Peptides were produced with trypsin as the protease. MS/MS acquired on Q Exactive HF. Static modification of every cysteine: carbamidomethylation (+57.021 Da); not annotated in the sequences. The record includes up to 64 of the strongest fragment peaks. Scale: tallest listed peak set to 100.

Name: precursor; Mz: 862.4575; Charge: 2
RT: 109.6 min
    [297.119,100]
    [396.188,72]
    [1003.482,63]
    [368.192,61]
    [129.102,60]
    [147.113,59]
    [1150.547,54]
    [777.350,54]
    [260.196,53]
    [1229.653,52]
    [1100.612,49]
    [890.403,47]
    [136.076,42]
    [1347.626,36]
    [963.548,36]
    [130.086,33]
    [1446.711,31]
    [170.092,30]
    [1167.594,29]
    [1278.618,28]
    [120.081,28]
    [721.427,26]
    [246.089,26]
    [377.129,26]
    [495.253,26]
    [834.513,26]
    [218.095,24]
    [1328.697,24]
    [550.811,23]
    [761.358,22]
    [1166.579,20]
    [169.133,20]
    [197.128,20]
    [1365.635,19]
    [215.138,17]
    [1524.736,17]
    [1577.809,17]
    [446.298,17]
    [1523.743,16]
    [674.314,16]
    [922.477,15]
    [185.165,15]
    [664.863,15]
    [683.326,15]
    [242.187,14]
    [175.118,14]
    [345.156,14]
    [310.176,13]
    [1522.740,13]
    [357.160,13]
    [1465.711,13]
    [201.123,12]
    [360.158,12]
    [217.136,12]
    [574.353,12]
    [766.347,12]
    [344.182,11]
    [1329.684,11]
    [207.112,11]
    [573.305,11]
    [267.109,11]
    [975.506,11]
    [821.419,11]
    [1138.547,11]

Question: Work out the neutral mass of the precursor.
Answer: With 1.00728 as the proton mass, (m/z − 1.00728) × 2 = 1722.900 Da.

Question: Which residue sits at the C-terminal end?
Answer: Lysine, symbol K.

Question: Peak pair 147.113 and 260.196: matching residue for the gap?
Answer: With a residue mass of 113.084, leucine or isoleucine (L/I) matches the gap of 113.083.

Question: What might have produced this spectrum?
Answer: (-17.03)-QGQVVEHEIFQSVIK
P(correct): 99%

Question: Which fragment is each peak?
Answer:
b3: 297.119
b4: 396.188
b9: 1003.482
a4: 368.192
y1-H2O: 129.102
y1: 147.113
b10: 1150.547
y2: 260.196
y10: 1229.653
y9: 1100.612
b8: 890.403
b12-H2O: 1347.626
y8: 963.548
y1-NH3: 130.086
b13-H2O: 1446.711
b11: 1278.618
imm F: 120.081
y6: 721.427
b5: 495.253
y7: 834.513
y11: 1328.697
y9++: 550.811
b7: 761.358
b12: 1365.635
b14: 1577.809
y4: 446.298
b12-H2O++: 674.314
y11++: 664.863
b12++: 683.326
y2-H2O: 242.187
y5: 574.353
internal-EH: 267.109

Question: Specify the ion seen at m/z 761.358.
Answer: m/z 761.358 is b7: the first 7 residues (QGQVVEH), charge 1+.

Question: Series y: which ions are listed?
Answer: y1, y2, y4, y5, y6, y7, y8, y9, y10 and y11.

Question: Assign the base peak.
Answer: The peak at m/z 297.119 comes from b3, that is, the first 3 residues (QGQ), charge 1+.